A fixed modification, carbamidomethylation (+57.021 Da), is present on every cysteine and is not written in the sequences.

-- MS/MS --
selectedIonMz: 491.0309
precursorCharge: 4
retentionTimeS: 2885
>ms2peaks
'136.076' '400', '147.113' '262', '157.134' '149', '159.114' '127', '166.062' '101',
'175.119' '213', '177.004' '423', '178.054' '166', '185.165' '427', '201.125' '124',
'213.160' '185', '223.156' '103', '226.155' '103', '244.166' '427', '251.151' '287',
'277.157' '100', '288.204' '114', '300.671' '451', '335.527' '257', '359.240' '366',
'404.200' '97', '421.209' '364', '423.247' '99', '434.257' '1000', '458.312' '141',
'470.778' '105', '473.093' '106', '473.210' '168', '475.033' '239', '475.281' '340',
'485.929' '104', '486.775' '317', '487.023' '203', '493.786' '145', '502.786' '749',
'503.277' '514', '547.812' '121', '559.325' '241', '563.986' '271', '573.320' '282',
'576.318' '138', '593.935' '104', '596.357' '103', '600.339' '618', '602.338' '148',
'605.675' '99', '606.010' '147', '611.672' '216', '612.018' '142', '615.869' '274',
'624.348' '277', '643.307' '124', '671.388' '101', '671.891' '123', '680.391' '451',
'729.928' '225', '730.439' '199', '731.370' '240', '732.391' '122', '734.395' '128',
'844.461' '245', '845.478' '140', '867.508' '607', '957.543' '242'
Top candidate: KQM[+15.9949]VVEIIHPSRPSVPK (confident)
Precursor mass error: +0.9 ppm
Matched intensity: 55%
Bond coverage: 10 of 16
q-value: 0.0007
Source protein: 40S ribosomal protein S24 (rps-24, A6YND8)
Residues: 21-37
Measured neutral mass: 1960.094 Da
Stretches of unproven order: Q2-M3, P10-V15
Assignments: 147.11 is y1 +K, 244.17 is y2 +P, 867.51 is y8, 434.26 is y8 2+, 502.79 is y9 2+ +H, 335.53 is y9 3+, 559.33 is y10 2+ +I, 615.87 is y11 2+ +I, 680.39 is y12 2+ +E, 729.93 is y13 2+ +V, 611.67 is y16 3+ +QM[+15.9949]V, 404.20 is b3 +KQM[+15.9949], 602.34 is b5 +VV, 731.37 is b6 +E, 844.46 is b7 +I, 957.54 is b8 +I, 547.81 is b9 2+ +H, 573.32 is b15 3+, 605.68 is b16 3+ +P, 226.16 is y2-H2O, 493.79 is y9-H2O 2+, 671.39 is y12-H2O 2+, 475.03 is parent-CH4SO 4+, 486.78 is parent-NH3 4+, 223.16 is IH-CO internal, 251.15 is IH internal, 624.35 is PSRPSV internal, 475.28 is parent-CH4SO 4+ 13C, 487.02 is parent-NH3 4+ 13C, 606.01 is b16 3+ 13C, 671.89 is y12-H2O 2+ 13C

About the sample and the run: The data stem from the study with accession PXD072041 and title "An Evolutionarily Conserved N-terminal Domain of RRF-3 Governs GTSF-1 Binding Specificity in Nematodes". Species in the dataset: Caenorhabditis briggsae and Pristionchus pacificus. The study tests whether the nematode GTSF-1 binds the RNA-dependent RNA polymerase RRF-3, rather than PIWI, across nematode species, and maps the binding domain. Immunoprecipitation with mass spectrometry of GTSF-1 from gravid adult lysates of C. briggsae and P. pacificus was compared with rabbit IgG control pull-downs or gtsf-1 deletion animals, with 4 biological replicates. Recorded for this sample: material: whole animals (gravid adults); genotype: wild type; treatment: IgG control (rabbit IgG); time: adult; extract: immunoprecipitation. The protein sample was treated with trypsin for digestion. Fragment spectra were generated by HCD and measured on Q Exactive Plus.